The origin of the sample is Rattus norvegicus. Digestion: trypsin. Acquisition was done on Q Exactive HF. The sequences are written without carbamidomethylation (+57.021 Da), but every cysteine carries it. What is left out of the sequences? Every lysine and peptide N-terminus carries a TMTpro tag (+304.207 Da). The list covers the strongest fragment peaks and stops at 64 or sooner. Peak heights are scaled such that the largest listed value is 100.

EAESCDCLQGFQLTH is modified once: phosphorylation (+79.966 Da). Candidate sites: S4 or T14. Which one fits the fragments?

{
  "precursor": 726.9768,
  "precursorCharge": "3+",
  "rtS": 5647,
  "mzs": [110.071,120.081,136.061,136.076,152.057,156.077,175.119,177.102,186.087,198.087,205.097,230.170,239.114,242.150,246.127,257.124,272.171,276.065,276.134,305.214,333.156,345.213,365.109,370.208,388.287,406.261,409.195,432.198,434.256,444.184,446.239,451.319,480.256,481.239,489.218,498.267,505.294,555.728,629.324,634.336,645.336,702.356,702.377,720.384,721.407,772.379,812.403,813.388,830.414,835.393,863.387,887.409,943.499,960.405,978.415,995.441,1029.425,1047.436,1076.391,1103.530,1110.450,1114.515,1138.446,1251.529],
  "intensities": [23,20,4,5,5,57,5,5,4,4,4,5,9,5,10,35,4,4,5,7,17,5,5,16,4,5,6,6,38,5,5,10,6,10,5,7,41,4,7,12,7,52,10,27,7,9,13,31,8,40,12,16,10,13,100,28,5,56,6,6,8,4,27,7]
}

The modification lies on S4, hence EAES[Phospho]CDCLQGFQLTH. Putting the modification on S4 matches y2 at 257.124, y3 at 370.208 and y6 at 702.356; putting it on T14 does not.

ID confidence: 0.99
Annotation:
978.415 b6-H3PO4
156.077 y1
702.356 y6
505.294 b2
434.256 b1
257.124 y2
813.388 y7-NH3
1138.446 b7-H3PO4
110.071 immonium H
120.081 immonium F
333.156 QGF internal
370.208 y3
812.403 y7-H2O
634.336 b3
863.387 b5-H3PO4
481.239 y4-NH3
943.499 y8
239.114 y2-H2O
830.414 y7
305.214 tag ion
645.336 y5
498.267 y4
1251.529 b8-H3PO4
480.256 y4-H2O
1076.391 b6
1103.530 y9
276.134 FQ internal
242.150 LQ internal
446.239 LQGF internal
177.102 GF-CO internal
406.261 a1
276.065 CD internal
205.097 GF internal
186.087 QG internal